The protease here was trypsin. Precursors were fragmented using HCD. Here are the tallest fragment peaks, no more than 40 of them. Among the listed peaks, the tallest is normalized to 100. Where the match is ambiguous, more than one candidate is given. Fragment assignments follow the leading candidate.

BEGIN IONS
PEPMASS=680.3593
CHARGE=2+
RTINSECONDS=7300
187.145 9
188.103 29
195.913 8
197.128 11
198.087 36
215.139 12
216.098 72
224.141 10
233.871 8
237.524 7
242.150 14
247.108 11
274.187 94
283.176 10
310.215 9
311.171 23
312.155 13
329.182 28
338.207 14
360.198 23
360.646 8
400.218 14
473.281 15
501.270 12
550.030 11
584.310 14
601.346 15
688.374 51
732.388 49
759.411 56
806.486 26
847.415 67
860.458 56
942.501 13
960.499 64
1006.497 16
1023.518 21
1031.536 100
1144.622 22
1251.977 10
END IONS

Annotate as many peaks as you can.
y2+ +VR: 274.187
y6+: 732.388
y7+ +D: 847.415
y8+ +L: 960.499
y9+ +A: 1031.536
y10+ +L: 1144.622
b2+ +NT: 216.098
b3+ +L: 329.182
b4+ +A: 400.218
b2-H2O+: 198.087
b3-H2O+: 311.171
b3-NH3+: 312.155
a2+: 188.103
TL-CO internal: 187.145
TL-H2O internal: 197.128
TL internal: 215.139

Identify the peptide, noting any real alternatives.
NTLALDLTEDVR, 99%

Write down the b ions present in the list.
b2, b3 and b4.

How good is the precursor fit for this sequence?
The error is -0.1 ppm, given a calculated m/z of 680.3594.

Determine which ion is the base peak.
At m/z 1031.536 the ion is y9+, which denotes the last 9 residues (ALDLTEDVR), charge 1+.